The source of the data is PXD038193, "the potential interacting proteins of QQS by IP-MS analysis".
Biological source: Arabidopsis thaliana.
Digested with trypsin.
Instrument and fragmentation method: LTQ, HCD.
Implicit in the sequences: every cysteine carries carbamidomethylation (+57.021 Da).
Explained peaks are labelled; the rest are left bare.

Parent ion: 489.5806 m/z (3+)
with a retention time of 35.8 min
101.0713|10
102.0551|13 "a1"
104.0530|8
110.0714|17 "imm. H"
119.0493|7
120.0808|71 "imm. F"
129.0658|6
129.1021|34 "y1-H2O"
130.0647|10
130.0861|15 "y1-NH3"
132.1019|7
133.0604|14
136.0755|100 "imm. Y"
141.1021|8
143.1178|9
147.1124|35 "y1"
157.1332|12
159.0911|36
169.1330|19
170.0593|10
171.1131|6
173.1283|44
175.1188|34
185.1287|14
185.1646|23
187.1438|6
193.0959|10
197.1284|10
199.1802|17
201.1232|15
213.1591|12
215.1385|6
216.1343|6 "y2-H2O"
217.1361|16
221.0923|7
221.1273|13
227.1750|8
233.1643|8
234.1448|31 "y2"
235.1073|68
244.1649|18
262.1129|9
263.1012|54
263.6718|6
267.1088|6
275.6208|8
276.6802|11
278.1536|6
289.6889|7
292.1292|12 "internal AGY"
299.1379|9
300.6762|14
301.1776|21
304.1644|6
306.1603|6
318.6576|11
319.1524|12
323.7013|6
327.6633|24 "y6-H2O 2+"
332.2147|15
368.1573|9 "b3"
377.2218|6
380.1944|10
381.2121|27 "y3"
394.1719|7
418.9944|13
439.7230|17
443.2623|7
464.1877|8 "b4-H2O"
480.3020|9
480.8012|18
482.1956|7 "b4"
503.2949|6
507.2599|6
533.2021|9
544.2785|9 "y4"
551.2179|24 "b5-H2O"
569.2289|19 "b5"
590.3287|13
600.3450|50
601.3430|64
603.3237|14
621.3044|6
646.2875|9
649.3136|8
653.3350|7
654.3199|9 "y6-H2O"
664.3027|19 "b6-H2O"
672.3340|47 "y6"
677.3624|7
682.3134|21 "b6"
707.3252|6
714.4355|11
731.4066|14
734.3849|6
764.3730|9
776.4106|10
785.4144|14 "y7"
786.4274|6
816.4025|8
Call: ETHNSLLAGYFSK
How sure: firm, 99%
Modifications: none | Formula: C66H99N17O21 | Precursor mass error: -0.1 ppm | Share of listed intensity explained: 35% | Backbone bonds with an ion: 9 of 12 | Precursor neutral mass: 1465.720 Da | Residues the ladder does not order: E1-H3, A8-G9